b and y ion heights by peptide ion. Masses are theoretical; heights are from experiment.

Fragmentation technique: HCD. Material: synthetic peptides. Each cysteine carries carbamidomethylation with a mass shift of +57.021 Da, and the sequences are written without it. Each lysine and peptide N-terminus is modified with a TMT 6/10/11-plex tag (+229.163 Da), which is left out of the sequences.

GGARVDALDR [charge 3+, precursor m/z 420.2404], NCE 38
[175.119:100.0] [y_1]
[286.179:26.0] [b_4^2]
[287.192:4.0] [b_1]
[290.146:8.0] [y_2]
[335.714:2.0] [b_5^2]
[344.213:17.0] [b_2]
[393.227:90.0] [b_6^2]
[403.230:14.0] [y_3]
[415.250:26.0] [b_3]
[422.735:1.0] [y_7^2]
[428.746:27.0] [b_7^2]
[458.254:2.0] [y_8^2]
[474.267:50.0] [y_4]
[485.288:13.0] [b_8^2]
[486.765:3.0] [y_9^2]
[542.801:34.0] [b_9^2]
[589.294:34.0] [y_5]
[688.362:14.0] [y_6]
[785.447:2.0] [b_6]
[856.484:2.0] [b_7]

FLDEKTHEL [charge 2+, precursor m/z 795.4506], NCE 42
[377.239:75.0] [b_1]
[398.203:19.0] [y_3]
[490.323:27.0] [b_2]
[499.251:8.0] [y_4]
[546.329:8.0] [b_5^2]
[596.853:11.0] [b_6^2]
[605.350:100.0] [b_3]
[665.382:18.0] [b_7^2]
[729.903:9.0] [b_8^2]
[734.392:29.0] [b_4]
[856.509:8.0] [y_5]
[985.552:13.0] [y_6]
[1100.578:13.0] [y_7]
[1192.698:3.0] [b_6]
[1213.663:4.0] [y_8]

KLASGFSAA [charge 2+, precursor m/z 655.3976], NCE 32
[161.092:5.0] [y_2]
[248.124:4.0] [y_3]
[395.193:1.0] [y_4]
[429.794:11.0] [b_4^2]
[458.305:19.0] [b_5^2]
[531.839:54.0] [b_6^2]
[575.355:100.0] [b_7^2]
[587.428:5.0] [b_1]
[610.874:62.0] [b_8^2]
[700.512:2.0] [b_2]
[771.549:3.0] [b_3]
[858.581:1.0] [b_4]
[915.603:2.0] [b_5]
[1062.671:3.0] [b_6]
[1149.703:1.0] [b_7]

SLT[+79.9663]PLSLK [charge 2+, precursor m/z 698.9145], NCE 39
[317.202:49.0] [b_1]
[376.276:66.0] [y_1]
[430.286:32.0] [b_2]
[489.360:25.0] [y_2]
[576.392:38.0] [y_3]
[611.300:1.0] [b_3]
[689.476:9.0] [y_4]
[786.529:100.0] [y_5]

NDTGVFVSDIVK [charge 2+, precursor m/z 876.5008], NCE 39
[344.213:36.0] [b_1]
[376.276:100.0] [y_1]
[459.240:89.0] [b_2]
[475.344:36.0] [y_2]
[560.288:20.0] [b_3]
[588.428:54.0] [y_3]
[617.309:40.0] [b_4]
[703.455:11.0] [y_4]
[716.378:63.0] [b_5]
[790.487:37.0] [y_5]
[863.446:41.0] [b_6]
[889.556:12.0] [y_6]
[962.514:22.0] [b_7]
[1036.624:17.0] [y_7]
[1049.547:9.0] [b_8]
[1135.692:6.0] [y_8]
[1164.573:49.0] [b_9]
[1192.714:5.0] [y_9]
[1277.657:10.0] [b_10]
[1293.762:9.0] [y_10]

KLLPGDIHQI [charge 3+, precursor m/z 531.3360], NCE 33
[132.102:2.0] [y_1]
[260.160:9.0] [y_2]
[294.218:1.0] [b_1^2]
[350.760:5.0] [b_2^2]
[397.219:7.0] [y_3]
[407.302:19.0] [b_3^2]
[510.303:8.0] [y_4]
[541.852:100.0] [b_6^2]
[598.394:52.0] [b_7^2]
[666.924:17.0] [b_8^2]
[779.405:3.0] [y_7]
[813.596:3.0] [b_3]
[1082.697:4.0] [b_6]
[1195.781:4.0] [b_7]

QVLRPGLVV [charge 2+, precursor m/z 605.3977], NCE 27
[217.155:20.0] [y_2]
[358.229:39.0] [b_1]
[363.745:23.0] [b_4^2]
[440.782:10.0] [b_6^2]
[457.297:19.0] [b_2]
[484.313:26.0] [y_5]
[497.324:18.0] [b_7^2]
[546.858:100.0] [b_8^2]
[640.414:11.0] [y_6]
[726.482:25.0] [b_4]
[753.498:19.0] [y_7]
[852.567:41.0] [y_8]

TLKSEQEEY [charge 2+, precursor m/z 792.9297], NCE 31
[182.081:4.0] [y_1]
[311.124:1.0] [y_2]
[331.218:12.0] [b_1]
[440.166:1.0] [y_3]
[444.302:7.0] [b_2]
[444.800:5.0] [b_4^2]
[509.321:32.0] [b_5^2]
[568.225:1.0] [y_4]
[573.350:30.0] [b_6^2]
[637.871:72.0] [b_7^2]
[702.393:100.0] [b_8^2]
[801.560:5.0] [b_3]
[888.592:2.0] [b_4]
[1017.634:8.0] [b_5]
[1141.557:8.0] [y_7]
[1145.693:4.0] [b_6]
[1254.641:9.0] [y_8]
[1274.736:3.0] [b_7]

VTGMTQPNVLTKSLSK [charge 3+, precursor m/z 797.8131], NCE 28
[329.239:62.5] [b_1]
[376.276:37.5] [y_1]
[430.286:18.8] [b_2]
[463.308:31.2] [y_2]
[487.308:18.8] [b_3]
[510.845:12.5] [y_5^2]
[561.368:25.0] [y_6^2]
[576.392:18.8] [y_3]
[617.910:31.2] [y_7^2]
[618.348:25.0] [b_4]
[663.424:43.8] [y_4]
[667.445:12.5] [y_8^2]
[719.396:31.2] [b_5]
[772.992:87.5] [y_10^2]
[837.022:12.5] [y_11^2]
[847.455:100.0] [b_6]
[865.008:31.2] [b_12^2]
[887.546:25.0] [y_12^2]
[908.524:18.8] [b_13^2]
[953.066:6.2] [y_13^2]
[965.066:12.5] [b_14^2]
[981.577:31.2] [y_14^2]
[1008.582:18.8] [b_15^2]
[1020.682:18.8] [y_5]
[1032.100:68.8] [y_15^2]
[1058.550:18.8] [b_8]
[1121.729:31.2] [y_6]
[1157.619:12.5] [b_9]
[1234.813:25.0] [y_7]
[1270.703:6.2] [b_10]
[1544.978:25.0] [y_10]

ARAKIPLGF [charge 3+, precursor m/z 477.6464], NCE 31
[166.086:93.3] [y_1]
[223.108:80.0] [y_2]
[229.158:20.0] [b_2^2]
[336.192:6.7] [y_3]
[433.245:100.0] [y_4]
[443.305:20.0] [b_4^2]
[499.847:60.0] [b_5^2]
[546.329:13.3] [y_5]
[548.374:20.0] [b_6^2]
[565.866:13.3] [y_8^2]
[604.916:53.3] [b_7^2]
[633.427:60.0] [b_8^2]
[974.624:6.7] [y_7]

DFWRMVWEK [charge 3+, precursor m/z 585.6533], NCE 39
[345.197:48.4] [b_1]
[346.202:9.7] [y_3^2]
[376.276:100.0] [y_1]
[417.727:48.4] [b_4^2]
[483.247:6.5] [b_5^2]
[492.266:35.5] [b_2]
[505.318:70.9] [y_2]
[532.781:12.9] [b_6^2]
[625.821:6.5] [b_7^2]
[632.347:6.5] [y_7^2]
[678.345:16.1] [b_3]
[690.342:16.1] [b_8^2]
[691.398:77.4] [y_3]
[705.881:64.5] [y_8^2]
[790.466:19.4] [y_4]
[921.507:19.4] [y_5]

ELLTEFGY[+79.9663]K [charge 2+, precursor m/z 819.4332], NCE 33
[359.213:86.0] [b_1]
[376.276:100.0] [y_1]
[472.297:95.0] [b_2]
[585.381:100.0] [b_3]
[619.305:23.0] [y_2]
[676.327:44.0] [y_3]
[686.429:45.0] [b_4]
[815.471:56.0] [b_5]
[823.395:52.0] [y_4]
[952.438:20.0] [y_5]
[962.540:15.0] [b_6]
[1019.561:12.0] [b_7]
[1053.486:75.0] [y_6]
[1166.570:42.0] [y_7]
[1262.591:11.0] [b_8]
[1279.654:20.0] [y_8]